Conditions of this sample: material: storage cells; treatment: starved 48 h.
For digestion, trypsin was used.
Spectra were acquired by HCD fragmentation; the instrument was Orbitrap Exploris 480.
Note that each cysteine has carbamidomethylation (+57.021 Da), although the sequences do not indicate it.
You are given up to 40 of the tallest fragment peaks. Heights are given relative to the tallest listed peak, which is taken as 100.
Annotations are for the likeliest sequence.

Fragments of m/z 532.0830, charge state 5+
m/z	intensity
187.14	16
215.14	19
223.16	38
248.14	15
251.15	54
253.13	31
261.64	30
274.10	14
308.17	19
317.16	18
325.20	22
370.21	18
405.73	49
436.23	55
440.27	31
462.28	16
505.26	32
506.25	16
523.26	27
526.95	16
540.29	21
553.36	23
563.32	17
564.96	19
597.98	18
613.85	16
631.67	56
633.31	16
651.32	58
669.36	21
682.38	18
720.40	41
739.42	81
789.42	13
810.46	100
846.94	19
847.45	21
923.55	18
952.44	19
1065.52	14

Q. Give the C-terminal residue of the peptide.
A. It is lysine (K).

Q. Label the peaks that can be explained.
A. 440.27 is y3 +HRK; 553.36 is y4 +I; 739.42 is y6 +GE; 370.21 is y6²⁺; 810.46 is y7 +A; 405.73 is y7²⁺; 923.55 is y8 +I; 462.28 is y8²⁺; 563.32 is y10²⁺ +TT; 613.85 is y11²⁺ +T; 789.42 is y14²⁺ +HDV; 846.94 is y15²⁺ +D; 564.96 is y15³⁺; 597.98 is y16³⁺ +V; 631.67 is y17³⁺ +T; 669.36 is y18³⁺ +I; 251.15 is b2 +HI; 308.17 is b3 +G; 436.23 is b4 +Q; 523.26 is b5 +S; 651.32 is b6 +Q; 540.29 is b10²⁺; 505.26 is b5-H2O; 253.13 is b5-H2O²⁺; 633.31 is b6-H2O; 317.16 is b6-H2O²⁺; 847.45 is b8-H2O; 223.16 is a2; 187.14 is int(IT-CO); 215.14 is int(IT)

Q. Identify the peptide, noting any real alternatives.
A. HIGQSQITVDHDVTTTIAGEIHRK
Conf.: confident

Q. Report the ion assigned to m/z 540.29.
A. m/z 540.29 is labelled b10²⁺, which refers to the first 10 residues (HIGQSQITVD), charge 2+.

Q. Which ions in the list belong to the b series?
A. b2, b3, b4, b5, b6 and b10.

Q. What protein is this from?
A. Vitellogenin (RvY_01073-1, A0A1D1UL42, Ramazzottius varieornatus), residues 1002 to 1025.